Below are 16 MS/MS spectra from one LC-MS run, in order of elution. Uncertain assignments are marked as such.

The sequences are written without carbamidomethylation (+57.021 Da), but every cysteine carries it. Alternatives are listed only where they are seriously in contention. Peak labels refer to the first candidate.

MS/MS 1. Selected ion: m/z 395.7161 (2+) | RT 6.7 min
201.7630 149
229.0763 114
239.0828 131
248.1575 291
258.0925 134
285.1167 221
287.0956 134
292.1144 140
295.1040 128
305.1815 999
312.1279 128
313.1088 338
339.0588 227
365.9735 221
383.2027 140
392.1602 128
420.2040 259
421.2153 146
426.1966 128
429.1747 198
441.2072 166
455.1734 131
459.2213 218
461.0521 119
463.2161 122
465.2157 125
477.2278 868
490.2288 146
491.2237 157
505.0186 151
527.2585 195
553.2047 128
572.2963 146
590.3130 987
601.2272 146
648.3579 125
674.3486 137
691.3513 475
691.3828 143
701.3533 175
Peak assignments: 305.18 (y3) | 590.31 (y6) | 477.23 (y5) | 691.35 (y7) | 248.16 (y2) | 420.20 (y4) | 459.22 (y5-H2O) | 572.30 (y6-H2O) | 674.35 (y7-NH3)
Top candidate: VTLGDGTK - highly likely

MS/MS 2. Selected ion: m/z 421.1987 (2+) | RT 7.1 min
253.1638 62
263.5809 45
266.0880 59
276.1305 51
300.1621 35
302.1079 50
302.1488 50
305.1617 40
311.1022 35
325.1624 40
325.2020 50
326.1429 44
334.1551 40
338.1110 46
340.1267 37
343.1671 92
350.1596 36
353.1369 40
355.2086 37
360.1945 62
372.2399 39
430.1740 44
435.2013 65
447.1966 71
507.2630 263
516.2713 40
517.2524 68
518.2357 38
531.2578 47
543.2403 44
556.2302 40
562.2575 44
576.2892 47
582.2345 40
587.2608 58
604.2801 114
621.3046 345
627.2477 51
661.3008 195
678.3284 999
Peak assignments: 678.33 (y6) | 621.30 (y5) | 507.26 (y4) | 661.30 (y6-NH3) | 604.28 (y5-NH3) | 343.17 (y3-NH3) | 447.20 (int. GNFQ) | 360.19 (y3)
Top candidate: YGNFQGR - highly likely

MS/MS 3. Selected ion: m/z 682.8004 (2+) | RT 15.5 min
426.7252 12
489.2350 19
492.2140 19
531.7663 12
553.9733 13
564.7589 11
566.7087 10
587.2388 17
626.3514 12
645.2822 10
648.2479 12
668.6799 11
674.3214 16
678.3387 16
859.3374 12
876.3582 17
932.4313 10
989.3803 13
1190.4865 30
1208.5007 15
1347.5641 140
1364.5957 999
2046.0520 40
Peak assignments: 1190.49 (b10) | 489.24 (y4) | 876.36 (b7) | 587.24 (y5-NH3) | 1208.50 (y10) | 859.34 (b7-NH3) | 648.25 (b5)
Top candidate: RAECMLDQADR - highly likely

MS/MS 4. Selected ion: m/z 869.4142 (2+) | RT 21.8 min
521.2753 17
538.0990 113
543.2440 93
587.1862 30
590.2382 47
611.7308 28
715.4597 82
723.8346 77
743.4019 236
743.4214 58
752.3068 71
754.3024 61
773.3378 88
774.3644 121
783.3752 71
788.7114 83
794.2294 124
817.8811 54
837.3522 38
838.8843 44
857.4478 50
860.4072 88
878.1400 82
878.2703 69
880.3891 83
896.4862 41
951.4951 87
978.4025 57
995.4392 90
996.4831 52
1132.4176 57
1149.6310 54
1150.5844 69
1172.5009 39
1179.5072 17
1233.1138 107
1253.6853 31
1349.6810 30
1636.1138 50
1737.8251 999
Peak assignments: 1737.83 (precursor) | 743.40 (y7) | 774.36 (y14-H2O²⁺) | 995.44 (b9) | 860.41 (precursor-H2O²⁺) | 880.39 (b8) | 723.83 (y13-H2O²⁺) | 752.31 (b7) | 783.38 (y14²⁺) | 978.40 (b9-NH3) | 1349.68 (y12) | 1179.51 (b11)
Top candidate: TATDEAYKDPSNLQGK - highly likely

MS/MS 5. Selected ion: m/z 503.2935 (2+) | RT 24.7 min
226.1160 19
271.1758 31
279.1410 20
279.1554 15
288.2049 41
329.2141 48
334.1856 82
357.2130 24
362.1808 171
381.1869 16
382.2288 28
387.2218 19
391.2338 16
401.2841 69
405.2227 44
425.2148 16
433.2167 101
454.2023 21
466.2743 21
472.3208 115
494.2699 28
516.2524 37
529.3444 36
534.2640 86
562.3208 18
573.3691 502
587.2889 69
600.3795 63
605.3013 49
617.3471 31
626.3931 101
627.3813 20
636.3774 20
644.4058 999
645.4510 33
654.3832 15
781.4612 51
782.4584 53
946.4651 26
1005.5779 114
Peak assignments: no ion series assigned
Top candidate: not identified

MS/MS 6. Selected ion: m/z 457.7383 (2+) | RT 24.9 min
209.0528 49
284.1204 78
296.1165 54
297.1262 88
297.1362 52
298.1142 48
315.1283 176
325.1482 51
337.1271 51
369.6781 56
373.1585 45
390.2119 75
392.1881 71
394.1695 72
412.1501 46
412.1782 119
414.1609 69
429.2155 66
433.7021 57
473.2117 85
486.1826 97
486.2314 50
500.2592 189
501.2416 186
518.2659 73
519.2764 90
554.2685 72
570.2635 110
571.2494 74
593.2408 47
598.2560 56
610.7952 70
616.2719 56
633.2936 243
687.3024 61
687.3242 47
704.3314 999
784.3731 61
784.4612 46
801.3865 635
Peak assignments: 704.33 (y6) | 801.39 (y7) | 633.29 (y5) | 500.26 (y4-H2O) | 501.24 (y4-NH3) | 315.13 (int. ADQ) | 412.18 (int. PADQ) | 284.12 (int. PAD) | 390.21 (y3) | 518.27 (y4) | 392.19 (y7-H2O²⁺) | 687.30 (y6-NH3) | 598.26 (int. PADQW) | 616.27 (y5-NH3)
Top candidate: LPADQWGK - highly likely

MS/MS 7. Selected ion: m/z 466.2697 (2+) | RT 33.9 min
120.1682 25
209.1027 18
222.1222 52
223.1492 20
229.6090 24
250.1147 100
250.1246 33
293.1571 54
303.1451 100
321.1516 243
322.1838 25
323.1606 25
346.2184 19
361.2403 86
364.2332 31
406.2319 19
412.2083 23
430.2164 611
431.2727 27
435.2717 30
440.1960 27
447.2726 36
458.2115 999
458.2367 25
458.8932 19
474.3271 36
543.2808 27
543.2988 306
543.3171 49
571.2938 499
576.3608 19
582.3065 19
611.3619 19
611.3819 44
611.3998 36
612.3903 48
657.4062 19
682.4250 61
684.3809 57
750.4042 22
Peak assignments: no ion series assigned
Top candidate: no confident match

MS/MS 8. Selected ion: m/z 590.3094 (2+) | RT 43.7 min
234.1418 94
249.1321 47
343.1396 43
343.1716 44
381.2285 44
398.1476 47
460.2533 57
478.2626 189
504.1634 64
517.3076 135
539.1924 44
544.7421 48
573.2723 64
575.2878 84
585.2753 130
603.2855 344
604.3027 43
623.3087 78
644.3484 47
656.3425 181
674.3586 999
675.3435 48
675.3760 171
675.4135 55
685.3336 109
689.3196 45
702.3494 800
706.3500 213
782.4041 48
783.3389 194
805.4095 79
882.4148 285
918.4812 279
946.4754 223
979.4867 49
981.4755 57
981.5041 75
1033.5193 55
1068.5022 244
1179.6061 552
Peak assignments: 674.36 (a6) | 702.35 (b6) | 1179.61 (precursor) | 603.29 (b5) | 918.48 (a8) | 946.48 (b8) | 478.26 (y4) | 585.28 (b5-H2O) | 685.33 (b6-NH3) | 234.14 (y2) | 575.29 (a5) | 460.25 (y4-H2O) | 1033.52 (b9) | 343.17 (b6-NH3²⁺)
Top candidate: RDFPSVPFSK - more likely than not

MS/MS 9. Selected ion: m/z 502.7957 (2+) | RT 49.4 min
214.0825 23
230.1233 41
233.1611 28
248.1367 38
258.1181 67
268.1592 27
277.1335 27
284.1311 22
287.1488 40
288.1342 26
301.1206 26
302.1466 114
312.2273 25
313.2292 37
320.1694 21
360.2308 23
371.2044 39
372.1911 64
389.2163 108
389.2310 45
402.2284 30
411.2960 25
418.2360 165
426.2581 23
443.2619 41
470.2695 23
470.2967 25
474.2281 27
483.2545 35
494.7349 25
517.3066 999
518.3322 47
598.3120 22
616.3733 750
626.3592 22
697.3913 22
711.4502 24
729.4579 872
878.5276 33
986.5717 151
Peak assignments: 517.31 (y5) | 729.46 (y7) | 616.37 (y6) | 418.24 (y4) | 302.15 (y3-NH3) | 389.22 (b3) | 372.19 (b3-NH3) | 371.20 (b3-H2O) | 248.14 (a2) | 312.23 (int. LVV) | 411.30 (int. LVVV) | 711.45 (y7-H2O) | 470.27 (b4-H2O)
Top candidate: QFLVVVSGR - highly likely

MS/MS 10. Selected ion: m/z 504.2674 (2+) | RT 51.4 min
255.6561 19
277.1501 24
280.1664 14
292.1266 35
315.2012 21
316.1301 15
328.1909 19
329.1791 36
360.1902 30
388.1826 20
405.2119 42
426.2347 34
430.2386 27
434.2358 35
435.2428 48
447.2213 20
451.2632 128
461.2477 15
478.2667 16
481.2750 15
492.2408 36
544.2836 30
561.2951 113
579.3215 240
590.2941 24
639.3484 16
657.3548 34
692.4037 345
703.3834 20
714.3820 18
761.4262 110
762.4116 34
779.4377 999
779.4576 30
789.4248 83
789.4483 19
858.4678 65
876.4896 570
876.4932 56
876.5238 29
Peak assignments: 779.44 (y6) | 692.40 (y5) | 579.32 (y4) | 451.26 (y3) | 761.43 (y6-H2O) | 876.49 (y7) | 405.21 (int. LQY) | 329.18 (int. SLQ) | 492.24 (int. SLQY) | 292.13 (int. QY) | 434.24 (y3-NH3) | 762.41 (y6-NH3) | 426.23 (int. PSLQ) | 430.24 (y7-NH3²⁺) | 316.13 (b3)
Top candidate: MPSLQYLR - highly likely

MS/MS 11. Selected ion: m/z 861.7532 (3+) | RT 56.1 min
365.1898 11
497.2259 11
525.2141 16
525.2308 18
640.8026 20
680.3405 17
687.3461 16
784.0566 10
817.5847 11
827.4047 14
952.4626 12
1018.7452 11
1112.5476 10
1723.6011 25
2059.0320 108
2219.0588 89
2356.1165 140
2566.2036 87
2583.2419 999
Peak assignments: 2583.24 (precursor) | 2356.12 (y20) | 2059.03 (y18) | 2219.06 (y19) | 525.23 (b4) | 680.34 (y6) | 952.46 (b16²⁺) | 497.23 (a4) | 365.19 (b3)
Top candidate: NIHCPVECLRPDLLADAHAPRE - about even

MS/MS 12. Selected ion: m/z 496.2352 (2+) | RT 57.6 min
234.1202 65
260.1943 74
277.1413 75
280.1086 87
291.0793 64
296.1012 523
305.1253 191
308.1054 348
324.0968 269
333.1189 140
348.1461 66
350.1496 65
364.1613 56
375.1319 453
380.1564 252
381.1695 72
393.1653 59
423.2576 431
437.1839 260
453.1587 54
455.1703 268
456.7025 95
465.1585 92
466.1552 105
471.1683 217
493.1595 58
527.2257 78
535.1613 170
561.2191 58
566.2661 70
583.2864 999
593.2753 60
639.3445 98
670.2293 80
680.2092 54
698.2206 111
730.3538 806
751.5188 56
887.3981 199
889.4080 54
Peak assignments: 583.29 (y4) | 730.35 (y5) | 423.26 (y3) | 437.18 (int. CYI) | 471.17 (int. FCY) | 260.19 (y2) | 566.27 (y4-NH3) | 234.12 (a2)
Top candidate: NFFCYIK - more likely than not

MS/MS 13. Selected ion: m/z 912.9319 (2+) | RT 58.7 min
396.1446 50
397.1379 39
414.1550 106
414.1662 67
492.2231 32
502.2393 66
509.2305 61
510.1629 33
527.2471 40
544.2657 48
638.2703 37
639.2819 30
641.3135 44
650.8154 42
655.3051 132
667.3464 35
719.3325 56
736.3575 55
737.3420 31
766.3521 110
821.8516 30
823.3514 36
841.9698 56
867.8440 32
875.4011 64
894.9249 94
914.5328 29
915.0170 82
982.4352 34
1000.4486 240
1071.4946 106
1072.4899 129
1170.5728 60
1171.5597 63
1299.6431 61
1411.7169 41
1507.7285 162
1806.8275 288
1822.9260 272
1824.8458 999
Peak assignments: 655.31 (b6) | 766.35 (b7-NH3) | 414.17 (b4) | 509.23 (b5-H2O) | 1170.57 (y9) | 396.14 (b4-H2O) | 641.31 (y10-NH3²⁺) | 1411.72 (y11) | 527.25 (b5) | 397.14 (b4-NH3) | 638.27 (b6-NH3)
Top candidate: DSNPIQQHYNDTKHK - about even

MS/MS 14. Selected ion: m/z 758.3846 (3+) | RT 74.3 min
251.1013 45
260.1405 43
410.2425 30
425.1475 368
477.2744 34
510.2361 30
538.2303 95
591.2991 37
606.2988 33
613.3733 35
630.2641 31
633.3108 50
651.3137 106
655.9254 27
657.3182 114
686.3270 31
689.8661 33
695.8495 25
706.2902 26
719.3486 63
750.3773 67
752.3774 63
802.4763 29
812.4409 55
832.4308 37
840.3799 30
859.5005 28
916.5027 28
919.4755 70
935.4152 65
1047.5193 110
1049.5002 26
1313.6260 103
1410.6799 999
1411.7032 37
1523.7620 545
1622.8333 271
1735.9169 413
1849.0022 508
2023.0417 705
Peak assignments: 1523.76 (y13) | 657.32 (y11²⁺) | 1313.63 (y11) | 919.48 (b16²⁺) | 752.38 (precursor-H2O³⁺)
Top candidate: LKDTEYPLVSRLMHGPCEK - less likely

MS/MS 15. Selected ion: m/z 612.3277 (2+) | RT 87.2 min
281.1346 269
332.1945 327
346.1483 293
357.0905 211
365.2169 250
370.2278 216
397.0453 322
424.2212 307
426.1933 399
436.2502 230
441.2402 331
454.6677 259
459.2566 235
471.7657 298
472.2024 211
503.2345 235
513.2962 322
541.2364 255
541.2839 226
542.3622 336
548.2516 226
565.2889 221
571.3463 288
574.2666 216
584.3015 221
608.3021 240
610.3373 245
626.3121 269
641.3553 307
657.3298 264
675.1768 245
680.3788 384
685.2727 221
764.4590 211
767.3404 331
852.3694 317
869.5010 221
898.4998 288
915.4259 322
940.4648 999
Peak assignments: 940.46 (y8) | 680.38 (y6) | 365.22 (y3) | 436.25 (y4)
Top candidate: LGLMEMIAFAK - more likely than not

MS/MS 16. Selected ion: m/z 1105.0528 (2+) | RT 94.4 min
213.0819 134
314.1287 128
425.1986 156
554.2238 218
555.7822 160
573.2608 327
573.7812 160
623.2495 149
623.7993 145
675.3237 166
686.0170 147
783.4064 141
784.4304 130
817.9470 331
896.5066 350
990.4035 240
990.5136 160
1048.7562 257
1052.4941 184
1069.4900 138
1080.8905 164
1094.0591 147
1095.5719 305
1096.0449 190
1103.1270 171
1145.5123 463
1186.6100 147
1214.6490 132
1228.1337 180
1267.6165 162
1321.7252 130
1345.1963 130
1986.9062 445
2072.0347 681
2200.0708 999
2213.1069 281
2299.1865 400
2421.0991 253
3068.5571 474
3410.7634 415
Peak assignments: 2072.03 (y19) | 1096.04 (precursor-H2O²⁺) | 784.43 (y7)
Top candidate: HAIESNPTTIMETPQGAQKR - about even; else QRPIAGCKGFTSMREVSER - less likely
Another sequence also explains some of the peaks.

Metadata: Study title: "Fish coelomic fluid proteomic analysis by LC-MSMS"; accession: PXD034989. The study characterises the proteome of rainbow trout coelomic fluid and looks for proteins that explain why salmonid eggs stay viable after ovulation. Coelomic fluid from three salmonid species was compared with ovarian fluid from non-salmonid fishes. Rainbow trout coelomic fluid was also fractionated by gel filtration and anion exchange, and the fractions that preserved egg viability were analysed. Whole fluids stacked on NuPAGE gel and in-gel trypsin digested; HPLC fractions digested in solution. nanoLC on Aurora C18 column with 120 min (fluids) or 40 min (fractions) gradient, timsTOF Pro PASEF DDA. Enzyme used for proteolysis: trypsin. Acquired on timsTOF Pro.